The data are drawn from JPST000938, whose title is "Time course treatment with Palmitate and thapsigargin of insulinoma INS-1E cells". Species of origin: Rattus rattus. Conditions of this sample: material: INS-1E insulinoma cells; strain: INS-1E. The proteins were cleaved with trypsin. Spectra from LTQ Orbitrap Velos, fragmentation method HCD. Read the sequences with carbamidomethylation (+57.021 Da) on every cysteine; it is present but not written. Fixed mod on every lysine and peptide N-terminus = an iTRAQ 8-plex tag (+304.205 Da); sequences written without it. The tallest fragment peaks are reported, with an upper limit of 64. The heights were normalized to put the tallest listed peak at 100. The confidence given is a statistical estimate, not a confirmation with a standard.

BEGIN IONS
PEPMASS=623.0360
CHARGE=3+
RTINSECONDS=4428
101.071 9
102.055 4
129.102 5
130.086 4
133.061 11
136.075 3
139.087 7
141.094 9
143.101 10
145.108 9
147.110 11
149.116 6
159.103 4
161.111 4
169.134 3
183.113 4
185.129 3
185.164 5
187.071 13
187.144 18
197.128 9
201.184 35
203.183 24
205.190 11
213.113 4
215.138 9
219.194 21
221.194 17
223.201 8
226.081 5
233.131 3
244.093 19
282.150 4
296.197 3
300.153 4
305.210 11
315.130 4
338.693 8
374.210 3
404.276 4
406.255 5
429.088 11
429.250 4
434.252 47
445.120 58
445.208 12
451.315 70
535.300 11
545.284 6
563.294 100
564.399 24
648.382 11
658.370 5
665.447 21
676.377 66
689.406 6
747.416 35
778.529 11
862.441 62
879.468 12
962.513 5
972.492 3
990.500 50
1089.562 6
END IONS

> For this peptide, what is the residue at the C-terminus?
Lysine (K).

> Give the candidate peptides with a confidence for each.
{"EELADQVLTLK": "99%"}

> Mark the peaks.
y1 451.315
y2 564.399
y3 665.447
y4 778.529
b1 434.252
b2 563.294
b3 676.377
b4 747.416
b5 862.441
b6 990.500
b7 1089.562
b2-H2O 545.284
b3-H2O 658.370
b6-H2O 972.492
a1 406.255
a2 535.300
a3 648.382
a6 962.513
int. LA 185.129
int. AD 187.071
int. LT-CO 187.144
int. LT-H2O 197.128
int. LT 215.138
int. DQ 244.093
int. LAD 300.153
int. ADQ 315.130
Q immonium 101.071
E immonium 102.055
intact tag 305.210

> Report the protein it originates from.
E3 ubiquitin protein ligase (Rnf20, D3ZYQ9, Rattus norvegicus), residues 780 to 790; the same sequence is also encoded elsewhere (other genes: 1).

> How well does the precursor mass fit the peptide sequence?
Error in ppm: -3.3 (calculated m/z 623.0381).

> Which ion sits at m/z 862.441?
The annotation at m/z 862.441 is b5, which stands for the first 5 residues (EELAD), charge 1+.